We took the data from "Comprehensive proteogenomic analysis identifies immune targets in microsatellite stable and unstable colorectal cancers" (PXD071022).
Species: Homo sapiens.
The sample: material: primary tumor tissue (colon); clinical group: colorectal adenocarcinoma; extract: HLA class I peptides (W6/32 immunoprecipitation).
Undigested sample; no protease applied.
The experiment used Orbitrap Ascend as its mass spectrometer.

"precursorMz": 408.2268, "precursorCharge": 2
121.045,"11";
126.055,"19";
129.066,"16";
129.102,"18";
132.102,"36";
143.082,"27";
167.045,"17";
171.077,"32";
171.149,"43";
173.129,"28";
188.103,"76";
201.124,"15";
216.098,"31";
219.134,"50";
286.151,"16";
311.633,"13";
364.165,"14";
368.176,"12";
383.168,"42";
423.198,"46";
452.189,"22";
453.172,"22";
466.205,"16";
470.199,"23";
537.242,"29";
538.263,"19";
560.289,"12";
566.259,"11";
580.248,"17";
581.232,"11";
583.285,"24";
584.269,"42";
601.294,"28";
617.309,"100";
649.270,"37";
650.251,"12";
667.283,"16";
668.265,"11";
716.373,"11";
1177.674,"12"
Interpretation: VVGPVGCGK, probability 99%
Mods: none | Calculated mass: 814.4371 Da | Precursor error: +2.4 ppm | Backbone bonds with an ion: 4 of 8 | Neutral mass: 814.439 Da | Order not fixed by the main ion series: P4-V5, G6-K9
Fragment ions: 617.309 [y7], 171.149 [a2], 129.102 [y1-H2O], 364.165 [y4], 560.289 [y6], 716.373 [y8]